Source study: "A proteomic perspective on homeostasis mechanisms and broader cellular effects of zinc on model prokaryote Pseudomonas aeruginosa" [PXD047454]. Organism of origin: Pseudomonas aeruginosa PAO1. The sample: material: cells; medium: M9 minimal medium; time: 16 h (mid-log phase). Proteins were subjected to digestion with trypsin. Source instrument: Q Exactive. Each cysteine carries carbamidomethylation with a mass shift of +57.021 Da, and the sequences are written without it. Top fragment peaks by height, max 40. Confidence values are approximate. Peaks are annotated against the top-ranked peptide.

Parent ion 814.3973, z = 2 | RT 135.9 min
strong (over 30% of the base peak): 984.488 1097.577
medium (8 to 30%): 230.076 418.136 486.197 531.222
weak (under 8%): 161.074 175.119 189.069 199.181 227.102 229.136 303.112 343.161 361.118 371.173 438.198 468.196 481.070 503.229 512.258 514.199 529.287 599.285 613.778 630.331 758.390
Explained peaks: y1 +R (175.12); y4 +PAW (529.29); y5 +T (630.33); y6 +Q (758.39); y8 +PE (984.49); y9 +L (1097.58); b2 +GM (189.07); b3 +N (303.11); b4 +D (418.14); b5 +I (531.22); y4-NH3 (512.26); b5-NH3 (514.20); a2 (161.07); a5 (503.23); int. PE (227.10); int. ND (230.08); int. NDI (343.16); int. MND (361.12)
Peptide candidates:
1. GMNDILPEQTPAWR (confidence 0.99)
Mods: none
Chemical formula: C71H110N20O22S
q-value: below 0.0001
Protein: Histidine--tRNA ligase (hisS, Q9HXJ5)
Residues: 10-23
Protein's organism: Pseudomonas aeruginosa